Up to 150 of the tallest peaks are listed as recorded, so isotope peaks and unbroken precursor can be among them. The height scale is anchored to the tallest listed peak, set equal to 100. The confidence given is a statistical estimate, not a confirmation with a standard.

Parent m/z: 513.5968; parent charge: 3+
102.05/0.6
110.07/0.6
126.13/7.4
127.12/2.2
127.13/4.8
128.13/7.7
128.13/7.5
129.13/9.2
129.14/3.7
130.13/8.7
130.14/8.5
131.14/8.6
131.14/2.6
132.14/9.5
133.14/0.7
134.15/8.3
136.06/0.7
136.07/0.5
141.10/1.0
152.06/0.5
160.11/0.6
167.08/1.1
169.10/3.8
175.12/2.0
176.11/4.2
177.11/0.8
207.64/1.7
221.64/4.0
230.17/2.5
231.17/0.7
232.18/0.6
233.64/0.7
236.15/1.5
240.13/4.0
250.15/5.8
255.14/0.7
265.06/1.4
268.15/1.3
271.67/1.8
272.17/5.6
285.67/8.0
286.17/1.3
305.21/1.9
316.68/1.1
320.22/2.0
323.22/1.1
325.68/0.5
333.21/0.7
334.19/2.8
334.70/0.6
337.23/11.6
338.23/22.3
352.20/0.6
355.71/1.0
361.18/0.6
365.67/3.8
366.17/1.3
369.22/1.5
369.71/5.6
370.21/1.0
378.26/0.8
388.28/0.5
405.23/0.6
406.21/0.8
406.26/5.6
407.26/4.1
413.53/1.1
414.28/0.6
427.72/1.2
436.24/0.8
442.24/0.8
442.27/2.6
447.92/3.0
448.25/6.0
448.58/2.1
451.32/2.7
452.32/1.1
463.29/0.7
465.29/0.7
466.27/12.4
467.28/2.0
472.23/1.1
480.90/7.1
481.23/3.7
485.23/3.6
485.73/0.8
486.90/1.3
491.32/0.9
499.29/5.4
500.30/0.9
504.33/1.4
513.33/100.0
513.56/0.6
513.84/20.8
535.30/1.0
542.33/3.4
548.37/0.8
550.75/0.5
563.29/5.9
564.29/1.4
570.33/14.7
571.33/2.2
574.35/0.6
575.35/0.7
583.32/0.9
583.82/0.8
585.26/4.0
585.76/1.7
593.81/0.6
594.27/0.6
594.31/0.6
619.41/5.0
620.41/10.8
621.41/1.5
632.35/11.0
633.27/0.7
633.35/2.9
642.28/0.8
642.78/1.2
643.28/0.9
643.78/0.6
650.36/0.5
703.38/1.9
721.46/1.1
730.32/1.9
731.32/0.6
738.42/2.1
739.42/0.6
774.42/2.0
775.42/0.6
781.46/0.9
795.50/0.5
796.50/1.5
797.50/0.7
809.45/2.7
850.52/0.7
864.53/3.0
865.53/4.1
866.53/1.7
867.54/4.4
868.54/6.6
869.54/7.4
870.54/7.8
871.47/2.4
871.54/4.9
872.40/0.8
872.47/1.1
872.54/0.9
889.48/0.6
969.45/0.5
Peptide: (tmtpro)-HGAPAAPS(ph)PPPR (near certain)
Modified residues: a TMTpro tag on the N-terminus and phosphorylation on S8
Molecular formula: C59[13C]7H105N18[15N]2O20P
Theoretical neutral mass: 1537.7727 Da
Mass error: -2.7 ppm
Bond coverage: 11 of 11
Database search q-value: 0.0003
Precursor neutral mass: 1537.769 Da
What each peak is:
175.12,y1
272.17,y2
369.22,y3
466.27,y4
233.64,y4(2+)
633.27,y5
730.32,y6
365.67,y6(2+)
872.40,y8
969.45,y9
485.23,y9(2+)
442.27,b1
221.64,b1(2+)
499.29,b2
250.15,b2(2+)
570.33,b3
285.67,b3(2+)
334.19,b4(2+)
738.42,b5
369.71,b5(2+)
809.45,b6
405.23,b6(2+)
255.14,y2-NH3
352.20,y3-NH3
535.30,y5-H3PO4
268.15,y5-H3PO4(2+)
632.35,y6-H3PO4
316.68,y6-H3PO4(2+)
703.38,y7-H3PO4
774.42,y8-H3PO4
871.47,y9-H3PO4
436.24,y9-H3PO4(2+)
414.28,a1
542.33,a3
781.46,a6
240.13,internal APA
110.07,H immonium
305.21,intact tag
126.13,reporter ion
127.12,reporter ion
127.13,reporter ion
128.13,reporter ion
128.13,reporter ion
129.13,reporter ion
129.14,reporter ion
130.13,reporter ion
130.14,reporter ion
131.14,reporter ion
131.14,reporter ion
132.14,reporter ion
133.14,reporter ion
134.15,reporter ion
286.17,b3(2+) 13C
334.70,b4(2+) 13C
366.17,y6(2+) 13C
370.21,b5(2+) 13C
467.28,y4 13C
485.73,y9(2+) 13C
500.30,b2 13C
571.33,b3 13C
633.35,y6-H3PO4 13C
731.32,y6 13C
739.42,b5 13C
775.42,y8-H3PO4 13C
872.47,y9-H3PO4 13C

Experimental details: Conditions of this sample: fraction: 1. Proteins were subjected to digestion with trypsin. Fragmentation | HCD.